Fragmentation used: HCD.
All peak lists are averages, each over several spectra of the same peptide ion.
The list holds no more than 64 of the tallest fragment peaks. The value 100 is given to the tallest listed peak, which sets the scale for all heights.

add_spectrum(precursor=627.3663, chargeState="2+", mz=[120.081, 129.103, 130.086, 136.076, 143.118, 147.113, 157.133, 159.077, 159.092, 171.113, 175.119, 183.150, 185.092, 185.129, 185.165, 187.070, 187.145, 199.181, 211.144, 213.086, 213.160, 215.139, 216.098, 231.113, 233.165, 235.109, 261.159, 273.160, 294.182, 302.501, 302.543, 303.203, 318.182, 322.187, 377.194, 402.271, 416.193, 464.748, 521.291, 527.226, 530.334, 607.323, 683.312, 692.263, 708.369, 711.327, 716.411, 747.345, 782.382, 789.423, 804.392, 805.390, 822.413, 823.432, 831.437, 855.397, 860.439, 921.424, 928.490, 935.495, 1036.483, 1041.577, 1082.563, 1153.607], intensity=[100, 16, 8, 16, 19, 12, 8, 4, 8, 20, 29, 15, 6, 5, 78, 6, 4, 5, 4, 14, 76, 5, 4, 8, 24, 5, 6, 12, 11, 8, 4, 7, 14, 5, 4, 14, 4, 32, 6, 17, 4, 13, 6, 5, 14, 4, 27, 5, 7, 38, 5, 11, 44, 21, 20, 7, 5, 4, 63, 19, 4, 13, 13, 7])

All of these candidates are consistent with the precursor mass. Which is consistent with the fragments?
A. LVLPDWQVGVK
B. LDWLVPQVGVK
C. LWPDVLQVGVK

Pick A, LVLPDWQVGVK. The b and y ions that match come to 11 for A, 4 for B and 4 for C.

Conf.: 99%
Fragment matches: 147.113 = y1 | 303.203 = y3 | 402.271 = y4 | 530.334 = y5 | 716.411 = y6 | 831.437 = y7 | 928.490 = y8 | 464.748 = y8++ | 1041.577 = y9 | 521.291 = y9++ | 213.160 = b2 | 129.103 = y1-H2O | 130.086 = y1-NH3 | 185.165 = a2 | 527.226 = PDWQ internal | 683.312 = PDWQVG internal | 159.092 = imm(W)